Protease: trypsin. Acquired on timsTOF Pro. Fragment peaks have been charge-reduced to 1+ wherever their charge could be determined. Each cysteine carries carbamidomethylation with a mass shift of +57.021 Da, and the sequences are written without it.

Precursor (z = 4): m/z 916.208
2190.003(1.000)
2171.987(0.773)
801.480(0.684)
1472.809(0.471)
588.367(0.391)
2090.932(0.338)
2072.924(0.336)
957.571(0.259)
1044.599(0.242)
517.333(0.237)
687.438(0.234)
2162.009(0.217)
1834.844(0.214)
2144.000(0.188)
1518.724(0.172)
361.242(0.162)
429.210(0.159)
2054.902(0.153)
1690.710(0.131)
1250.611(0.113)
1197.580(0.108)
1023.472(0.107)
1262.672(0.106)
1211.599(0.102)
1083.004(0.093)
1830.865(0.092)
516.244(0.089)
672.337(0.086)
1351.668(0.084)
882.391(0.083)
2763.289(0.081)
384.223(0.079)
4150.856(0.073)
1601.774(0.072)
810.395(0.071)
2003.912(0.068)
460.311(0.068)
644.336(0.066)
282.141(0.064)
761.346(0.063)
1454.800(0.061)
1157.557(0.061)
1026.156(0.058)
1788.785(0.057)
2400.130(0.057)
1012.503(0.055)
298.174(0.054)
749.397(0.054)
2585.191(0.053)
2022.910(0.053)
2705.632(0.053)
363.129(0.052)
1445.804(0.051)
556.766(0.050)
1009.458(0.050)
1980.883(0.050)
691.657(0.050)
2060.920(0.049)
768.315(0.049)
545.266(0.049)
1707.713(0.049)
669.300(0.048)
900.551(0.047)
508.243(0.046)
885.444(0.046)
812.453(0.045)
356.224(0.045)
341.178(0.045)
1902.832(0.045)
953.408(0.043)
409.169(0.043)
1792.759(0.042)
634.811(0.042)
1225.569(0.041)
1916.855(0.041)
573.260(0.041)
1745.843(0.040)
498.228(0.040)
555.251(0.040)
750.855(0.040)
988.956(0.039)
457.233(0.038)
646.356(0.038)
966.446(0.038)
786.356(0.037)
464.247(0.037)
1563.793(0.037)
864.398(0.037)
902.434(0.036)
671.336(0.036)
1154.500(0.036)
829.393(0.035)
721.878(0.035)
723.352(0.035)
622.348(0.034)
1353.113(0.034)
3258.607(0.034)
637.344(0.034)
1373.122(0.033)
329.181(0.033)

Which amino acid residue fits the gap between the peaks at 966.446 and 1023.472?
Delta = 57.026; match: glycine (G) (residue mass 57.021).

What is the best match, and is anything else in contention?
LGVNPTSCHGWVLGEHGDSSVPIW[Dioxidation]SGVNVAGVTLK, 0.90

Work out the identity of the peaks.
int. AGVT = 329.181, y3 = 361.242, int. W[Dioxidation]SG = 363.129, b4 = 384.223, int. PIW[Dioxidation] = 429.210, y4 = 460.311, b5-NH3 = 464.247, int. PIW[Dioxidation]S = 516.244, y5 = 517.333, y6 = 588.367, int. PIW[Dioxidation]SGV = 672.337, y7 = 687.438, y8 = 801.480, b8 = 829.393, b16-NH3²⁺ = 864.398, y9 = 900.551, y10 = 957.571, b9 = 966.446, b10 = 1023.472, y11 = 1044.599, y12 = 1262.672, b25²⁺ = 1353.113, b26-NH3²⁺ = 1373.122, y14-H2O = 1454.800, y14 = 1472.809, b31²⁺ = 1601.774, b18 = 1916.855, b19 = 2003.912, b20-H2O = 2072.924, b20 = 2090.932, a21 = 2162.009, b21-H2O = 2171.987, b21 = 2190.003, b23 = 2400.130